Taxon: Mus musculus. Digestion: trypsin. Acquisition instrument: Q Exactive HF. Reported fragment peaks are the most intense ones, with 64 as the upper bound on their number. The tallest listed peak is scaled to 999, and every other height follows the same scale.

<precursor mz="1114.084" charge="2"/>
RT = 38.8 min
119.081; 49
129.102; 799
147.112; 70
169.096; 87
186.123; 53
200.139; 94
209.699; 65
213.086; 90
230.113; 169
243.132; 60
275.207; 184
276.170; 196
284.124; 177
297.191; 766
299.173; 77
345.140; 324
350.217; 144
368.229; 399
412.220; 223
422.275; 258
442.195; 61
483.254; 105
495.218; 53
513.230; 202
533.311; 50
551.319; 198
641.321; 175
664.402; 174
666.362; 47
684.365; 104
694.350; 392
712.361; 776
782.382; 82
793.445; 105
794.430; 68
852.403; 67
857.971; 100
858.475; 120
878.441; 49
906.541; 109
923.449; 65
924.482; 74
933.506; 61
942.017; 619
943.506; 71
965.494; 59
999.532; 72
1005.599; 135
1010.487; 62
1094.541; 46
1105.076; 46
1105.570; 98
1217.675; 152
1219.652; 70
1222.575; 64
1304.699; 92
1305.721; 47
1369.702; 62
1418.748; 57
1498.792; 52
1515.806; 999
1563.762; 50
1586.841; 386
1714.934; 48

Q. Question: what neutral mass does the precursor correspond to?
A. 2226.153 Da; that is (m/z − 1.00728) times 2.

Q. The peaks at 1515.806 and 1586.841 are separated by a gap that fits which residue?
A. The residue mass of alanine (A) is 71.037, which matches the gap of 71.035.

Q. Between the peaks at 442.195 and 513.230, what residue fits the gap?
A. Gap of 71.035 observed, consistent with residue mass 71.037 for alanine (A).

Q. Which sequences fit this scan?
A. TQDPAKAPNSPDVLEIEFKK (0.99)

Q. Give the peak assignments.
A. 129.102 = y1-18, 147.112 = y1, 169.096 = internal PA, 200.139 = internal AK, 213.086 = b2-17, 230.113 = b2, 243.132 = internal LE, 275.207 = y2, 276.170 = internal FK, 284.124 = internal DPA, 297.191 = internal PAK, 345.140 = b3, 368.229 = internal PAKA, 412.220 = internal DPAK, 422.275 = y3, 442.195 = b4, 495.218 = b5-18, 513.230 = b5, 533.311 = y4-18, 551.319 = y4, 641.321 = b6, 664.402 = y5, 684.365 = a7, 694.350 = b7-18, 712.361 = b7, 782.382 = b15(2+), 793.445 = y6, 857.971 = y15(2+), 858.475 = y15(2+)+i, 923.449 = b9, 933.506 = y17-17(2+), 942.017 = y17(2+), 999.532 = y18(2+), 1005.599 = y8, 1010.487 = b10, 1105.076 = prec-18(2+), 1105.570 = prec-17(2+), 1217.675 = y10, 1222.575 = b12, 1304.699 = y11, 1418.748 = y12, 1515.806 = y13, 1563.762 = b15, 1586.841 = y14, 1714.934 = y15

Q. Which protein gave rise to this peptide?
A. Argininosuccinate synthase (Ass1, P16460), residues 210 to 229.

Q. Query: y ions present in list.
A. y1, y2, y3, y4, y5, y6, y8, y10, y11, y12, y13, y14, y15, y17 and y18.

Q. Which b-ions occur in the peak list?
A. b2, b3, b4, b5, b6, b7, b9, b10, b12 and b15.